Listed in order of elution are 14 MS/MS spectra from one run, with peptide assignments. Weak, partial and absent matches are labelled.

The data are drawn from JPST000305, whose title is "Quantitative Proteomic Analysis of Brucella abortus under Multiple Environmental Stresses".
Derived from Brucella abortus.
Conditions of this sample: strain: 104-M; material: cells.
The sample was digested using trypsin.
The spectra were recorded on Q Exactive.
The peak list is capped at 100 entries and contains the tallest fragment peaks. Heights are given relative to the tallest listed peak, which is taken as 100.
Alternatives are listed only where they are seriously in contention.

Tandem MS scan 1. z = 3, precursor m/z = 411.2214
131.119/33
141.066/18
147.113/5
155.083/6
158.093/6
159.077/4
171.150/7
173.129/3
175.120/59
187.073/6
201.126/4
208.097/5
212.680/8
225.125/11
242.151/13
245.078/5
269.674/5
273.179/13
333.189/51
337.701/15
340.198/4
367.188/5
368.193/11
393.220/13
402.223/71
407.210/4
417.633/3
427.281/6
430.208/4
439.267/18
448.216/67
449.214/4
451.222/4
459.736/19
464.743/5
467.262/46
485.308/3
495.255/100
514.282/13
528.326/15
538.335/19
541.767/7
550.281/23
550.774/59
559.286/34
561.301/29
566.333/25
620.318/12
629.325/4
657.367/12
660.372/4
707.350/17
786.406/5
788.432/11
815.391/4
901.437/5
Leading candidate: LQADEETLRR with an M+1 precursor, probability 0.99
Calculated monoisotopic mass: 1229.6364 Da | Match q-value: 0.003 | Source protein: Outer membrane protein assembly factor BamA (bamA, Q57CY5) | Position in protein: 231-240
Ions assigned: 175.120 [y1] | 273.179 [y4^2] | 337.701 [y5^2] | 402.223 [y6^2] | 459.736 [y7^2] | 495.255 [y8^2] | 559.286 [y9^2] | 242.151 [b2] | 158.093 [y1-17] | 427.281 [y3-17] | 528.326 [y4-17] | 657.367 [y5-17] | 786.406 [y6-17] | 393.220 [y6-18^2] | 901.437 [y7-17] | 451.222 [y7-17^2] | 550.281 [y9-18^2] | 550.774 [y9-17^2] | 225.125 [b2-17] | 159.077 [internal-AD-28] | 187.073 [internal-AD] | 245.078 [internal-DE]

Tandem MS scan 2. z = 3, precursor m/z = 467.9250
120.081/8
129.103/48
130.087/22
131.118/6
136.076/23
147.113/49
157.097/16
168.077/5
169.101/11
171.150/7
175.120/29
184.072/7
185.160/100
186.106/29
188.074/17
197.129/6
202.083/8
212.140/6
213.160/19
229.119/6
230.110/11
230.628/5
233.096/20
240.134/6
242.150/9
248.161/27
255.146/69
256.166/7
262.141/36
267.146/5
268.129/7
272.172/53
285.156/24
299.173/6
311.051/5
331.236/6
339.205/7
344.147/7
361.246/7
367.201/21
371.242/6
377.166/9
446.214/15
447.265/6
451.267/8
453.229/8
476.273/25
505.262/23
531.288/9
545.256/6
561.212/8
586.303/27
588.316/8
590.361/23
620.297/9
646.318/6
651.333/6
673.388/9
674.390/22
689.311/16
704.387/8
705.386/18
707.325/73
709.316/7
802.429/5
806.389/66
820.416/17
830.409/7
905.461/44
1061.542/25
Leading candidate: VLQGVVVSDKN[Deamidated]DK, probability 0.99
Calculated monoisotopic mass: 1400.7511 Da | Mass error: +1.5 ppm | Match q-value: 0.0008 | Source protein: Small ribosomal subunit protein uS17 (rpsQ, Q57CR7) | Position in protein: 5-17
Ions assigned: 147.113 [y1] | 262.141 [y2] | 377.166 [y3] | 505.262 [y4] | 620.297 [y5] | 707.325 [y6] | 806.389 [y7] | 905.461 [y8] | 453.229 [y8^2] | 1061.542 [y10] | 213.160 [b2] | 129.103 [y1-18] | 130.087 [y1-17] | 689.311 [y6-18] | 586.303 [y11-18^2] | 256.166 [internal-GVV] | 285.156 [internal-QGV] | 299.173 [internal-LQG]

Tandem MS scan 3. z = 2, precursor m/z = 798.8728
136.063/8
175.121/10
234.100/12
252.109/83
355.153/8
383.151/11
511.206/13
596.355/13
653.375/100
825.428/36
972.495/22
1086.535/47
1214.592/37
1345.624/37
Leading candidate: GGHMQNFGDGPPVQR, probability 0.99
Calculated monoisotopic mass: 1595.7263 Da | Mass error: +3.0 ppm | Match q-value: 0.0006 | Source protein: Succinate dehydrogenase flavoprotein subunit (sdhA, Q57AZ4) | Position in protein: 135-149
Ions assigned: 175.121 [y1] | 596.355 [y5] | 653.375 [y6] | 825.428 [y8] | 972.495 [y9] | 1086.535 [y10] | 1214.592 [y11] | 1345.624 [y12] | 252.109 [b3] | 383.151 [b4] | 511.206 [b5] | 234.100 [b3-18] | 355.153 [a4]

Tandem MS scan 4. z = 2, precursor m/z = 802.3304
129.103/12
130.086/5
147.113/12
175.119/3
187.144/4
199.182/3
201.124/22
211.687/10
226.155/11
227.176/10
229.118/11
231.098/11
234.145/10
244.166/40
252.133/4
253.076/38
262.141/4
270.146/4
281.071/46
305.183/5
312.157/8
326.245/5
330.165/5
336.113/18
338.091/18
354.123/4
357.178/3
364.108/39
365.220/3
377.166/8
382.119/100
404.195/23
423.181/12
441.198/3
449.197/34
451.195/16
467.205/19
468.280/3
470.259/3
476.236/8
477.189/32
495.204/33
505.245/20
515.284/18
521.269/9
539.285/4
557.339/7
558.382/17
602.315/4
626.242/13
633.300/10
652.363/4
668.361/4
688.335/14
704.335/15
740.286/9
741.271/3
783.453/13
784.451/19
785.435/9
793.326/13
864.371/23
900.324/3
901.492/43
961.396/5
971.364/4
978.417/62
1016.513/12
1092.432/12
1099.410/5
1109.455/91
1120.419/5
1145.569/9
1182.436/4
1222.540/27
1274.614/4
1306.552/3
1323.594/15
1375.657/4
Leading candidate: C[Pyro-carbamidomethyl]HTIMNC[Carbamidomethyl]AQTC[Carbamidomethyl]PK, probability 0.75
Ions assigned: 147.113 [y1] | 244.166 [y2] | 404.195 [y3] | 505.245 [y4] | 633.300 [y5] | 704.335 [y6] | 864.371 [y7] | 978.417 [y8] | 1109.455 [y9] | 1222.540 [y10] | 1323.594 [y11] | 281.071 [b2] | 382.119 [b3] | 495.204 [b4] | 626.242 [b5] | 740.286 [b6] | 900.324 [b7] | 971.364 [b8] | 1099.410 [b9] | 129.103 [y1-18] | 130.086 [y1-17] | 226.155 [y2-18] | 961.396 [y8-17] | 1092.432 [y9-17] | 1306.552 [y11-17] | 364.108 [b3-18] | 477.189 [b4-18] | 253.076 [a2] | 354.123 [a3] | 467.205 [a4] | 793.326 [precursor-18^2]

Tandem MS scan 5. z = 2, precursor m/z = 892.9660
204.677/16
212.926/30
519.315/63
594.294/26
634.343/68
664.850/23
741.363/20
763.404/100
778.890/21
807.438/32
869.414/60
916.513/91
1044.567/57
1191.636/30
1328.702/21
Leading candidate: IDEVHFGAPGKN[Deamidated]GTTLK, probability 0.90
Calculated monoisotopic mass: 1783.9105 Da | Mass error: +3.9 ppm | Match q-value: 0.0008 | Source protein: DUF945 domain-containing protein (BruAb1_0769, Q57DZ7) | Position in protein: 152-168
Ions assigned: 519.315 [y5] | 634.343 [y6] | 916.513 [y9] | 1044.567 [y11] | 1191.636 [y12] | 1328.702 [y13] | 664.850 [y13^2] | 594.294 [b5] | 741.363 [b6] | 869.414 [b8]

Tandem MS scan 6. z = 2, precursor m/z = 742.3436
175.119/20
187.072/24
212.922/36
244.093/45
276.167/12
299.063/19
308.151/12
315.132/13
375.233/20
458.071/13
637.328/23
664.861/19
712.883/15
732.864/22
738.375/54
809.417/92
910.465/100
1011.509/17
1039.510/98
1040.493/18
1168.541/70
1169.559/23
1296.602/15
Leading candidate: GEGAEETATFDVTR with an M+1 precursor, probability 0.99
Calculated monoisotopic mass: 1481.6634 Da | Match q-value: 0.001 | Source protein: histidine kinase (envZ, Q57BZ3) | Position in protein: 283-296
Ions assigned: 175.119 [y1] | 276.167 [y2] | 375.233 [y3] | 637.328 [y5] | 738.375 [y6] | 809.417 [y7] | 910.465 [y8] | 1039.510 [y9] | 1168.541 [y10] | 1296.602 [y12] | 187.072 [b2] | 244.093 [b3] | 315.132 [b4]

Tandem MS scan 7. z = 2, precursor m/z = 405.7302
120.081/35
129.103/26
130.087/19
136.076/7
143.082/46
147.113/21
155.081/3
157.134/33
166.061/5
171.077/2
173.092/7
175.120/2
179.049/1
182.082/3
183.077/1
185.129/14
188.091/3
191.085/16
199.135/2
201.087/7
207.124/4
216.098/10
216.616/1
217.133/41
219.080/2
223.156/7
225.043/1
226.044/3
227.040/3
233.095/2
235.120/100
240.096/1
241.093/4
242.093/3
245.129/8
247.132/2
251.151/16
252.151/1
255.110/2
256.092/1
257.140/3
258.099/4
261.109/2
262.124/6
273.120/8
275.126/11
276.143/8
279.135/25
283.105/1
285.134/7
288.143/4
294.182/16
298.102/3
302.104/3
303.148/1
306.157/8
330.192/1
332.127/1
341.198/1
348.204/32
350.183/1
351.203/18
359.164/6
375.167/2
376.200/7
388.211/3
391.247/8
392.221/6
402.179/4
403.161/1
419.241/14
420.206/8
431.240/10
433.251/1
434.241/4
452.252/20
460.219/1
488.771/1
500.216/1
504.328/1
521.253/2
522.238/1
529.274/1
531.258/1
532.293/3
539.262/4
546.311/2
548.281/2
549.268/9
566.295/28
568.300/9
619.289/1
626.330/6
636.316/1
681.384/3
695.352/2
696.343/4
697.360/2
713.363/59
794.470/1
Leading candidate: IAPHLPY, probability 0.80
Ions assigned: 182.082 [y1] | 279.135 [y2] | 392.221 [y3] | 529.274 [y4] | 626.330 [y5] | 697.360 [y6] | 185.129 [b2] | 419.241 [b4] | 157.134 [a2] | 391.247 [a4] | 136.076 [immonium Y]

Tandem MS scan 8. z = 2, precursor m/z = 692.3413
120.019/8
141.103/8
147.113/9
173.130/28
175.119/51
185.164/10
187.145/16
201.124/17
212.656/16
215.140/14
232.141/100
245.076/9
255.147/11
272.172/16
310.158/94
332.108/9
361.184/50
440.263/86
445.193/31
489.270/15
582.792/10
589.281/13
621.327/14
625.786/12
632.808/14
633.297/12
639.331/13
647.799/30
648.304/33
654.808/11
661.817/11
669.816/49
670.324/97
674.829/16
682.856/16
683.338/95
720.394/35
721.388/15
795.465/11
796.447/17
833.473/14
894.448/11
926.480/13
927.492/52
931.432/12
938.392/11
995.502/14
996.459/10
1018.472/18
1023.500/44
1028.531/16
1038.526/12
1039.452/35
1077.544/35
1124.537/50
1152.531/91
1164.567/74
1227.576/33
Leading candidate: LTLTSNLEEEGR, carrying a sodium ion in place of a proton (+21.982 Da) at an undetermined site, probability 0.30
Ions assigned: 175.119 [y1] | 232.141 [y2] | 361.184 [y3] | 215.140 [b2] | 1023.500 [b9] | 938.392 [y8-17] | 187.145 [a2] | 995.502 [a9] | 683.338 [precursor-18^2]

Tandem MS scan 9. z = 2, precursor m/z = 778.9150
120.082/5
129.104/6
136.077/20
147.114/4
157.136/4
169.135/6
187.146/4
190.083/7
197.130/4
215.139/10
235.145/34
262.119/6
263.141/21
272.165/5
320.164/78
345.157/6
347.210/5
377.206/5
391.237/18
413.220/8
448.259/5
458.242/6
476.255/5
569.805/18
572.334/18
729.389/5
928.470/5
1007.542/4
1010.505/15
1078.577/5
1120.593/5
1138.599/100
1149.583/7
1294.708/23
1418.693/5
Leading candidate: VYGVPLTEISVTEK plus a sodium ion in place of a proton (+21.982 Da), site not determined, probability 0.90
Source protein: Ribonucleoside-diphosphate reductase (nrdE, Q577C8) | Position in protein: 316-329
Ions assigned: 147.114 [y1] | 377.206 [y3] | 928.470 [y8] | 1138.599 [y10] | 569.805 [y10^2] | 1294.708 [y12] | 729.389 [y13^2] | 263.141 [b2] | 320.164 [b3] | 129.104 [y1-18] | 1120.593 [y10-18] | 235.145 [a2] | 169.135 [internal-VP-28] | 187.146 [internal-LT-28] | 197.130 [internal-VP] | 215.139 [internal-LT] | 136.077 [immonium Y]

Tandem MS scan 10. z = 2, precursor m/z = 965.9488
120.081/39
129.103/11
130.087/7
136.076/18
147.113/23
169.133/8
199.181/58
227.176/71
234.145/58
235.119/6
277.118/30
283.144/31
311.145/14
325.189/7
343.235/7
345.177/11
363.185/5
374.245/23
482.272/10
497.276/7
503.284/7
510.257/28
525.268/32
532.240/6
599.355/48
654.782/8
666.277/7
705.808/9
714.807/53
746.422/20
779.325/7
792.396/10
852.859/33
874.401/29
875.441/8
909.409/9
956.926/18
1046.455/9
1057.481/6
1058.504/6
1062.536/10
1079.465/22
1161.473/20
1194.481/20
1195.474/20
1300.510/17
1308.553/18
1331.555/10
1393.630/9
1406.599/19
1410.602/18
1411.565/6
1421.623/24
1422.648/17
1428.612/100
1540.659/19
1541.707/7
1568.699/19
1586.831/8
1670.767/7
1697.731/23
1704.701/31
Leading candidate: IIFEPHDGDDFIFESK, carrying a sodium ion in place of a proton (+21.982 Da) at an undetermined site, probability 0.90
Source protein: Elongation factor G (fusA, Q57CQ5) | Position in protein: 515-530
Ions assigned: 147.113 [y1] | 234.145 [y2] | 363.185 [y3] | 510.257 [y4] | 1057.481 [y9] | 1194.481 [y10] | 1331.555 [y11] | 666.277 [y11^2] | 1428.612 [y12] | 714.807 [y12^2] | 779.325 [y13^2] | 1704.701 [y14] | 852.859 [y14^2] | 909.409 [y15^2] | 227.176 [b2] | 374.245 [b3] | 503.284 [b4] | 874.401 [b7] | 1046.455 [b9] | 1161.473 [b10] | 1308.553 [b11] | 654.782 [b11^2] | 1421.623 [b12] | 1568.699 [b13] | 1697.731 [b14] | 129.103 [y1-18] | 130.087 [y1-17] | 345.177 [y3-18] | 1410.602 [y12-18] | 1411.565 [y12-17] | 705.808 [y12-18^2] | 199.181 [a2] | 1393.630 [a12] | 956.926 [precursor-18^2] | 235.119 [internal-PH] | 277.118 [internal-FE] | 120.081 [immonium F] | 1195.474 [y10 M+1]

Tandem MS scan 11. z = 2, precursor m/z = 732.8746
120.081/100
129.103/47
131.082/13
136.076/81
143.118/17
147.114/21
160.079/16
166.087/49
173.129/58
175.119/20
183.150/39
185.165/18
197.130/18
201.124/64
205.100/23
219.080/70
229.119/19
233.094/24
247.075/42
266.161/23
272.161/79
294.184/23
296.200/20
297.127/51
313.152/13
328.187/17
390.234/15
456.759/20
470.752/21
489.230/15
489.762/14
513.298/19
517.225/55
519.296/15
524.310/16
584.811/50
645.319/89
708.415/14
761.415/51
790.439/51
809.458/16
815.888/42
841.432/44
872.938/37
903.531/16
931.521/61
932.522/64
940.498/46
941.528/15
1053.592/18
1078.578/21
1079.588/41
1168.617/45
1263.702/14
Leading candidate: MTFHKPVVIDMF, probability 0.99
Calculated monoisotopic mass: 1463.7305 Da | Mass error: +2.8 ppm | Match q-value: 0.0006 | Source protein: 2-oxoglutarate dehydrogenase E1 component (sucA, Q57AX5) | Position in protein: 497-508
Ions assigned: 166.087 [y1] | 297.127 [y2] | 233.094 [b2] | 517.225 [b4] | 645.319 [b5] | 841.432 [b7] | 940.498 [b8] | 470.752 [b8^2] | 1053.592 [b9] | 1168.617 [b10] | 584.811 [b10^2] | 205.100 [a2] | 489.230 [a4] | 328.187 [internal-VID] | 524.310 [internal-PVVID] | 120.081 [immonium F]

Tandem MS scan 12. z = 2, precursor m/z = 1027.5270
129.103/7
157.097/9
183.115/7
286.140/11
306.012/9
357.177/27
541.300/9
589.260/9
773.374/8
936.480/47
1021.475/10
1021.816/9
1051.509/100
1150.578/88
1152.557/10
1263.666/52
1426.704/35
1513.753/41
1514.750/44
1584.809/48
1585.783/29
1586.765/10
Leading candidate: GVEALASYLVN[Deamidated]EIQEVYR, probability 0.99
Calculated monoisotopic mass: 2053.0368 Da | Mass error: +1.3 ppm | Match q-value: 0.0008 | Source protein: DNA-directed RNA polymerase subunit beta' (rpoC, Q57CP9) | Position in protein: 1220-1237
Ions assigned: 936.480 [y7] | 1051.509 [y8] | 1150.578 [y9] | 1263.666 [y10] | 1513.753 [y12] | 1584.809 [y13] | 157.097 [b2] | 286.140 [b3] | 357.177 [b4] | 541.300 [b6] | 129.103 [a2] | 1514.750 [y12 M+1]

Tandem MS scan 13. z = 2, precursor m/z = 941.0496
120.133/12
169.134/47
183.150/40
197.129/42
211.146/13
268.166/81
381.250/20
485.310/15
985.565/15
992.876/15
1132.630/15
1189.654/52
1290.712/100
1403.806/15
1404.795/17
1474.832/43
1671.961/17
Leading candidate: PIPVALTGFSQALTGPALK, probability 0.90
Calculated monoisotopic mass: 1880.0771 Da | Mass error: +4.0 ppm | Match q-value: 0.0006 | Source protein: Invasion associated locus B family protein (BruAb2_0649, Q577X4) | Position in protein: 149-167
Ions assigned: 485.310 [y5] | 985.565 [y10] | 1132.630 [y11] | 1189.654 [y12] | 1290.712 [y13] | 1403.806 [y14] | 1474.832 [y15] | 211.146 [b2] | 183.150 [a2] | 169.134 [internal-PV-28] | 197.129 [internal-PV] | 268.166 [internal-PVA] | 381.250 [internal-IPVA]

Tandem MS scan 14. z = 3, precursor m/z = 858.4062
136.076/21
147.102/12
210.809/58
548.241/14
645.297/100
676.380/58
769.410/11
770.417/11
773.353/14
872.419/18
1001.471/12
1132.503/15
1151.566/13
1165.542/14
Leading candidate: PLSGFAETFSQYIMEVQPGGGSDR, probability 0.90
Calculated monoisotopic mass: 2572.1904 Da | Mass error: +2.5 ppm | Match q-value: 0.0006 | Source protein: (S)-ureidoglycine aminohydrolase (BruAb1_0372, Q57F14) | Position in protein: 59-82
Ions assigned: 548.241 [y6] | 645.297 [y7] | 773.353 [y8] | 872.419 [y9] | 1001.471 [y10] | 1132.503 [y11] | 1165.542 [b11] | 136.076 [immonium Y]